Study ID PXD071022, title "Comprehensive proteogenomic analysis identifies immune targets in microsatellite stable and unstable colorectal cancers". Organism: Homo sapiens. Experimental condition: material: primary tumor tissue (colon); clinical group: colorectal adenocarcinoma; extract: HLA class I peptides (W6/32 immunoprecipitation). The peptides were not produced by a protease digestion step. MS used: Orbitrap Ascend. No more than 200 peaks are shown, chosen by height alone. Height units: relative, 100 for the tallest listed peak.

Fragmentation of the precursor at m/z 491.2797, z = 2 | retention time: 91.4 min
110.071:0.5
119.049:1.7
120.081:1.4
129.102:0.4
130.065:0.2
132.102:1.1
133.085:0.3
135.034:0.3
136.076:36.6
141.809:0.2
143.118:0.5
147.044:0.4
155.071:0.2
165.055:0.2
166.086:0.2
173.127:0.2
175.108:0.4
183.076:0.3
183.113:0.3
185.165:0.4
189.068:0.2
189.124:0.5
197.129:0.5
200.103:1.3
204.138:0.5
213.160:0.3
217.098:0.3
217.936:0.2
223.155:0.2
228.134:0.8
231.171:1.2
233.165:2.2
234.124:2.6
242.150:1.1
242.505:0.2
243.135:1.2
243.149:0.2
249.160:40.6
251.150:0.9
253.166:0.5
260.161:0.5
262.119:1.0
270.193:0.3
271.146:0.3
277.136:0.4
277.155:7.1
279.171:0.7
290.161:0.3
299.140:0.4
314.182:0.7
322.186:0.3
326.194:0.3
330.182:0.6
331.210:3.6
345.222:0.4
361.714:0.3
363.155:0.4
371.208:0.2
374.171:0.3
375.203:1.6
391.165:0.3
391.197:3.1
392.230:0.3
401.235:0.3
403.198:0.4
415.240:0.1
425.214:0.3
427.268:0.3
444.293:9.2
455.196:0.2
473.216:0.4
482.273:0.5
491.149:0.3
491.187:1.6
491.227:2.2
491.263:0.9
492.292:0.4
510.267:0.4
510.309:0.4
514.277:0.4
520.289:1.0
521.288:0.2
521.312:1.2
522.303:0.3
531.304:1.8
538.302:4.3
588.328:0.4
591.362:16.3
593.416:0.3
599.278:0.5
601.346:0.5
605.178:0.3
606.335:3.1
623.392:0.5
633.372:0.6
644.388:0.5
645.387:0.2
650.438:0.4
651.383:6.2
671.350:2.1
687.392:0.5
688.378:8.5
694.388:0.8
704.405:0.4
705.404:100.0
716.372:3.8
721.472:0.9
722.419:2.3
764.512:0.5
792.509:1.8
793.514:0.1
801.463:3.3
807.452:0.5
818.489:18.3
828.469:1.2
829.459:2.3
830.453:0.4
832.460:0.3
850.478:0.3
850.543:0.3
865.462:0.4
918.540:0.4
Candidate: YLNFIRGV
Reliability: near certain, 99%
Modified residues: none
Backbone bonds with an ion: 6 of 7
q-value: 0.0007
Neutral mass: 980.545 Da
Residues whose order the peaks leave open: G7-V8
Marked peaks:
mz,ion
175.108,y2
331.210,y3
444.293,y4
591.362,y5
705.404,y6
818.489,y7
277.155,b2
391.197,b3
807.452,b6
314.182,y3-NH3
427.268,y4-NH3
688.378,y6-NH3
801.463,y7-NH3
401.235,y7-NH3++
374.171,b3-NH3
249.160,a2
482.273,parent-H2O++
228.134,internal LN
234.124,internal NF-CO
262.119,internal NF
270.193,internal IR
375.203,internal LNF
531.304,internal NFIR
120.081,Imm-F
136.076,Imm-Y